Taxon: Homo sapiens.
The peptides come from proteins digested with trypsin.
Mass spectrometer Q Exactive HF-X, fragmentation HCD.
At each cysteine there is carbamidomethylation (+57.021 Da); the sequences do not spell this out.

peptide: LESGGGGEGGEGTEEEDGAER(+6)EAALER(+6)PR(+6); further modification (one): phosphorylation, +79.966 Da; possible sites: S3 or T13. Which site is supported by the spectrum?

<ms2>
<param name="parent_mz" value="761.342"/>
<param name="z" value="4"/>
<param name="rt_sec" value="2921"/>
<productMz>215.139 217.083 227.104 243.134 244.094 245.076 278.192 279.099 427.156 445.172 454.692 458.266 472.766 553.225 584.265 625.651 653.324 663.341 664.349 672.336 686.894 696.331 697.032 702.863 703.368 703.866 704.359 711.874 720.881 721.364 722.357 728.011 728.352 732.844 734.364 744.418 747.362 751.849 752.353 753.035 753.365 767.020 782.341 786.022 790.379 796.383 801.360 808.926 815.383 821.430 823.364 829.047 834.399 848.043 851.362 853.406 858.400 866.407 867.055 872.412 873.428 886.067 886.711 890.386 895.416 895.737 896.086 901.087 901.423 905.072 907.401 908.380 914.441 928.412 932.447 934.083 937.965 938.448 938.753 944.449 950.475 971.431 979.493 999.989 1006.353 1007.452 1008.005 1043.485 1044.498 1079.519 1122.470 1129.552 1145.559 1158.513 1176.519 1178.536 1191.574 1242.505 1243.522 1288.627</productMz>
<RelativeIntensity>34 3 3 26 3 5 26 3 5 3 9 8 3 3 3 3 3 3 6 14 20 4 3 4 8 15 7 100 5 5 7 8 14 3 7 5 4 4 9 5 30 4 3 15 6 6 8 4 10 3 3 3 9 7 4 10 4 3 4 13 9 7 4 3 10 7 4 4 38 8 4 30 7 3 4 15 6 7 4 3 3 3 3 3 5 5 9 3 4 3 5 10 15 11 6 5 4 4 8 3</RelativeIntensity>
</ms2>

The position is T13, as in LESGGGGEGGEGT(ph)EEEDGAER(+6)EAALER(+6)PR(+6). With the modification on T13 there is a fit to y21^3 at 786.022, y23^3 at 848.043 and y26^3 at 905.072; with it on S3 there is not.

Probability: 99%
Fragment ions: {"278.192": "y2 +PR(+6)", "686.894": "y12^2", "458.266": "y12^3", "744.418": "y13^2 +D", "808.926": "y14^2 +E", "937.965": "y16^2 +EE", "625.651": "y16^3", "767.020": "y20^3", "1178.536": "y21^2 +G", "786.022": "y21^3", "829.047": "y22^3 +E", "848.043": "y23^3 +G", "867.055": "y24^3 +G", "886.067": "y25^3 +G", "905.072": "y26^3 +G", "934.083": "y27^3 +S", "243.134": "b2 +LE", "979.493": "y17-H3PO4^2", "1008.005": "y18-H3PO4^2", "1129.552": "y21-H3PO4^2", "215.139": "a2", "244.094": "internal GGE"}